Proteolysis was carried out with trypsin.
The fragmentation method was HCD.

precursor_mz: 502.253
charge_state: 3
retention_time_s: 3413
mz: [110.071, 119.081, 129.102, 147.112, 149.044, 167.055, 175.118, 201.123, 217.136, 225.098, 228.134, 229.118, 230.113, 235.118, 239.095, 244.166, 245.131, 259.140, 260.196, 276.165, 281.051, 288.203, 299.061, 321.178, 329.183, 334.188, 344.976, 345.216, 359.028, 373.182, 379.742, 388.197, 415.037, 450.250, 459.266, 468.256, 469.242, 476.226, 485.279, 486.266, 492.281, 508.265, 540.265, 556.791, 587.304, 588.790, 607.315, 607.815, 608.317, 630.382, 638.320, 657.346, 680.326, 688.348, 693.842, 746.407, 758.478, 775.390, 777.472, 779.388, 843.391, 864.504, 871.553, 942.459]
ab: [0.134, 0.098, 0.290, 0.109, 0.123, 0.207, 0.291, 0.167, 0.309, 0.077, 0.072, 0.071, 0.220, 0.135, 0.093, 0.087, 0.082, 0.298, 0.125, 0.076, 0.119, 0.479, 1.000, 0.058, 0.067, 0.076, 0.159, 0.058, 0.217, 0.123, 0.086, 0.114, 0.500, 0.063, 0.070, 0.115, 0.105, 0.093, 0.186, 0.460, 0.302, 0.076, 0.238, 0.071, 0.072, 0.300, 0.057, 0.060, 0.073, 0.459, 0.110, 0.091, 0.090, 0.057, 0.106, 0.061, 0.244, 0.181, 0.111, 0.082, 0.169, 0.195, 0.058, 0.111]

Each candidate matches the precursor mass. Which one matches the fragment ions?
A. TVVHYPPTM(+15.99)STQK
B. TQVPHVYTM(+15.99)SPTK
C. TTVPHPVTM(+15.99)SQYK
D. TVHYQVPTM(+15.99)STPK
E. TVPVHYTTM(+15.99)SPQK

B, that is, TQVPHVYTM(+15.99)SPTK. b and y ions that find a matching peak: 2 for A, 10 for B, 1 for C, 5 for D and 2 for E.

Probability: 99%
Peak identities:
147.112,y1
345.216,y3
680.326,y6
843.391,y7
942.459,y8
540.265,y9^2
588.790,y10^2
638.320,y11^2
230.113,b2
329.183,b3
129.102,y1-18
779.388,y7-64
508.265,y9-64^2
556.791,y10-64^2
693.842,y12-17^2
110.071,H immonium